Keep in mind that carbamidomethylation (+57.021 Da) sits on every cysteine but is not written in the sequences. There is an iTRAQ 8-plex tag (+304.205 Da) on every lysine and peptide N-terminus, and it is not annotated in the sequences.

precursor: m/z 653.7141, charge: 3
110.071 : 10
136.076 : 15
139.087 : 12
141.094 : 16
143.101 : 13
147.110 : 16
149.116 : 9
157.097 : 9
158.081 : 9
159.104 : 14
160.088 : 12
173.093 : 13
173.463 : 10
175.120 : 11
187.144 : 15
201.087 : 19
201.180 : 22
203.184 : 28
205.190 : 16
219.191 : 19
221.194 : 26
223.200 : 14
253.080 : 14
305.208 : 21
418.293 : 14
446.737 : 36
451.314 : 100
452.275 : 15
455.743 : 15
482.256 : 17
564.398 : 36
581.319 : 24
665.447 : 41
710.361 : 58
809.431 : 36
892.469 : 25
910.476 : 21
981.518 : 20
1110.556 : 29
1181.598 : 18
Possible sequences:
* FEEVTAEAITLK - 0.99
Mods: only the fixed ones | Intensity explained: 52% | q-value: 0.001
Assignments:
- 173.093: internal TA
- 201.087: internal AE
- 451.314: y1
- 452.275: b1
- 564.398: y2
- 581.319: b2
- 665.447: y3
- 710.361: b3
- 809.431: b4
- 892.469: b5-18
- 910.476: b5
- 981.518: b6
- 1110.556: b7
- 1181.598: b8

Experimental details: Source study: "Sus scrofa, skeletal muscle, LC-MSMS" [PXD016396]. Biological source: Sus scrofa domesticus. Experimental condition: run type: fraction series; strain: Duroc x Landrace x Large White crossbred; material: longissimus dorsi skeletal muscle; multiplexed diets: control (1.31% lysine), lysine deficiency (0.83% lysine), lysine rescue, pooled reference; fraction: 12. Proteins were subjected to digestion with trypsin. Acquisition details: instrument Orbitrap Fusion, fragmentation HCD.